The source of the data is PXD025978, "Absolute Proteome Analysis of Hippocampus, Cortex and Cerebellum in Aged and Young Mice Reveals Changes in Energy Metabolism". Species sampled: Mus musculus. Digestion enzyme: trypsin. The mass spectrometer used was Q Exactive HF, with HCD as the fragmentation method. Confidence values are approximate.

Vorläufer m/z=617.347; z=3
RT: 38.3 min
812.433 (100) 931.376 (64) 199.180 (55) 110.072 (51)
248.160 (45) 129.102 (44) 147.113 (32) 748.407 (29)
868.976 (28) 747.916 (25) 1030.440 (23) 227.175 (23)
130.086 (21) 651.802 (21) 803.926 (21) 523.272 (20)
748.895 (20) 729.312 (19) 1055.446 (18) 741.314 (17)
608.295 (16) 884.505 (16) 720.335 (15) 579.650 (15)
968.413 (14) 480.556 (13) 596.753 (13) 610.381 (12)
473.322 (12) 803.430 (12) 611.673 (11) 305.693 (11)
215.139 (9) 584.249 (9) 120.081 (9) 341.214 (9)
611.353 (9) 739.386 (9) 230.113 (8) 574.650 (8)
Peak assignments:
mz,ion
147.113,y1
473.322,y4
610.381,y5
305.693,y5^2
341.214,y6^2
747.916,y13^2
812.433,y14^2
868.976,y15^2
579.650,y15^3
227.175,b2
129.102,y1-H2O
130.086,y1-NH3
803.430,y14-H2O^2
803.926,y14-NH3^2
199.180,a2
611.353,parent-H2O^3
611.673,parent-NH3^3
110.072,H immonium
Interpretation: LLETERQLGEAHGRLK - strong
Molecular formula: C79H136N26O25 | Share of listed intensity explained: 54% | Bond coverage: 7 of 15 | Measured neutral mass: 1849.019 Da